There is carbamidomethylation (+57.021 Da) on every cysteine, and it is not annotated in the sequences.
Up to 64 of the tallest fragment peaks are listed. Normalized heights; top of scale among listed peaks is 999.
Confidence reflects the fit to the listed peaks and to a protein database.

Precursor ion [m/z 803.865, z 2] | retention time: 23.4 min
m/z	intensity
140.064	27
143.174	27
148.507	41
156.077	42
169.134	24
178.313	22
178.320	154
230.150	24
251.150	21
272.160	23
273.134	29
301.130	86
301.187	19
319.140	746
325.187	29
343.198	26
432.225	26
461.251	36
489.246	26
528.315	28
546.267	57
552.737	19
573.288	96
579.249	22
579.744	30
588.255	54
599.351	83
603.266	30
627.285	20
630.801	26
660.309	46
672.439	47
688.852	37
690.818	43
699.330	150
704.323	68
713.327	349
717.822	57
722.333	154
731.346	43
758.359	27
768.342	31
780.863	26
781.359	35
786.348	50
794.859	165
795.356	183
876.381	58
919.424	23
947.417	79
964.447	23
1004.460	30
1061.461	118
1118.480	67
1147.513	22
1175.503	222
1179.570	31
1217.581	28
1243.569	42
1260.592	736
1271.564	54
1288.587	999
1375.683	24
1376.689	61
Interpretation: ATGCGRCLANGGIHY
Confidence: very high
PTMs: only the fixed ones
Elemental formula: C65H103N23O21S2
Intensity explained: 74%
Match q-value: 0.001
Source protein: IgGFc-binding protein (FCGBP, Q9Y6R7)
Position in protein: 4850-4864
Protein's organism: Homo sapiens
Termini: one end was not made by the enzyme
Matched peaks:
y2 319.140
y3 432.225
y4 489.246
y5 546.267
y6 660.309
y7 731.346
y9 1004.460
y11 1217.581
y13^2+ 717.822
y14^2+ 768.342
b6 603.266
b8 876.381
b9 947.417
b10 1061.461
b11 1118.480
b12 1175.503
b12^2+ 588.255
b13 1288.587
b14^2+ 713.327
y2-H2O 301.130
b12-H2O^2+ 579.249
b12-NH3^2+ 579.744
b13-NH3 1271.564
b14-H2O^2+ 704.323
a9 919.424
a12 1147.513
a13 1260.592
prec-H2O^2+ 794.859
prec-NH3^2+ 795.356
int IH 251.150

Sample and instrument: Sample from Homo sapiens. Experimental condition: method: Orbitrap Fusion Lumos, chymotrypsin digest, EThcD. Protein digestion was performed with chymotrypsin. Method used for fragmentation: HCD.